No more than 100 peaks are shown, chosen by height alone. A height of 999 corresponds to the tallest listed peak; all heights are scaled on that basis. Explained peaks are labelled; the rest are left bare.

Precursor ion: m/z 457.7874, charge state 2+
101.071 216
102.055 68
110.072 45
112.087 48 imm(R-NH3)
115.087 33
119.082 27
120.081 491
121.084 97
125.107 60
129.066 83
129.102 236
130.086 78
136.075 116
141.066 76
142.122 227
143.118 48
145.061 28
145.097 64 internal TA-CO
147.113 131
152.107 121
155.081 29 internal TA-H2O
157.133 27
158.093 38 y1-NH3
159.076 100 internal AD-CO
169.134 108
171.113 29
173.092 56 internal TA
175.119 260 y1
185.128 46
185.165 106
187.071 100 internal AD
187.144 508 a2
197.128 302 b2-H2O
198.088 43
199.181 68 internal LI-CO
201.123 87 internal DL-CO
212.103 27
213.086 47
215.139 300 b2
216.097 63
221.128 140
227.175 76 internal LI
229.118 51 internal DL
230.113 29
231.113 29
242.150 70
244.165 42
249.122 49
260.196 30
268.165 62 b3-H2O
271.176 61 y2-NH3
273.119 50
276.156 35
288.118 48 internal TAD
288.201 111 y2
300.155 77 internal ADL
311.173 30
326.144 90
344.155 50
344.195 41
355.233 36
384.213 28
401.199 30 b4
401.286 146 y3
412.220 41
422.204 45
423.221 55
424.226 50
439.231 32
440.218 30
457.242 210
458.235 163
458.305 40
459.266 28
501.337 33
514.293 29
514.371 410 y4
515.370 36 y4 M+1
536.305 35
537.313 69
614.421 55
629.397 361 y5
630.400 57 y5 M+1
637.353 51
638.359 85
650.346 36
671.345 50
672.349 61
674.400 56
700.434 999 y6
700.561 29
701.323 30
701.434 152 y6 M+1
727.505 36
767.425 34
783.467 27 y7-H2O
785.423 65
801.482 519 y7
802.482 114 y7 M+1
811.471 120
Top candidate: LTADLILR
Certainty: 99%
Modified residues: none
Elemental formula: C41H75N11O12
Precursor mass error: +0.6 ppm
Cleavages seen: 7 of 7
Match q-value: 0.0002
Protein: U2A'/phosphoprotein 32 family A C-terminal domain-containing protein (AXG93_3822s1270, A0A176WLG5)
Species: Marchantia polymorpha
Observed mass: 913.560 Da

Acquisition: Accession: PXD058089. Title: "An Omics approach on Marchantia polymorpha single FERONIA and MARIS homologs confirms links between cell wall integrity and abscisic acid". The biological material was derived from Marchantia polymorpha. enzyme=trypsin. Spectra were acquired by HCD fragmentation; the instrument was Q Exactive Plus.